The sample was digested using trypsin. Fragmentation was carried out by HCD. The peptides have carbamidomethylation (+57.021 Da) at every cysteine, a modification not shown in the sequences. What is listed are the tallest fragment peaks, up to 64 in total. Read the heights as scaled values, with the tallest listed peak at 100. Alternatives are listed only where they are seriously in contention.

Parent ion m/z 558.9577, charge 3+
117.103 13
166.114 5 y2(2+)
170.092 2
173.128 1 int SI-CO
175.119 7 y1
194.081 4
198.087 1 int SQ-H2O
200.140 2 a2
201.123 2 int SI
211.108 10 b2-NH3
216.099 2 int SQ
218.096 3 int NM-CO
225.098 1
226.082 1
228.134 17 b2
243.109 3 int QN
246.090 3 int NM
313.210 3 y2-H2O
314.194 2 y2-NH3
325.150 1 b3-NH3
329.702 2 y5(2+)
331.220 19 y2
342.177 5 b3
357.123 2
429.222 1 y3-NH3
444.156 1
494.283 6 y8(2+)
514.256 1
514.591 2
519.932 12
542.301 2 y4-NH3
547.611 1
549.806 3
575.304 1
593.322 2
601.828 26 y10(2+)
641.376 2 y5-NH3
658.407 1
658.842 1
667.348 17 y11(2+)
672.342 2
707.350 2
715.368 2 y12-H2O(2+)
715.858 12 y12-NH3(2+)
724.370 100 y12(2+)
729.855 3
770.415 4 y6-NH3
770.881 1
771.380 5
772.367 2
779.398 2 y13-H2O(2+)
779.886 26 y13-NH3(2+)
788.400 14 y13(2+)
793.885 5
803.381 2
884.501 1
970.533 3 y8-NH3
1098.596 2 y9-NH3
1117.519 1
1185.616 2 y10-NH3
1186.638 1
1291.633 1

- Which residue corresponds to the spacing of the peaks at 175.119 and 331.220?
  A residue mass of 156.101, that of arginine (R), matches the observed gap of 156.101.

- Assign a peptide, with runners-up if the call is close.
  VQNMSQSIEVLDRR, almost certain, 99%

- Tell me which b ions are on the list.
  b2 and b3.

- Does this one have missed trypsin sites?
  1 left uncut: after R13.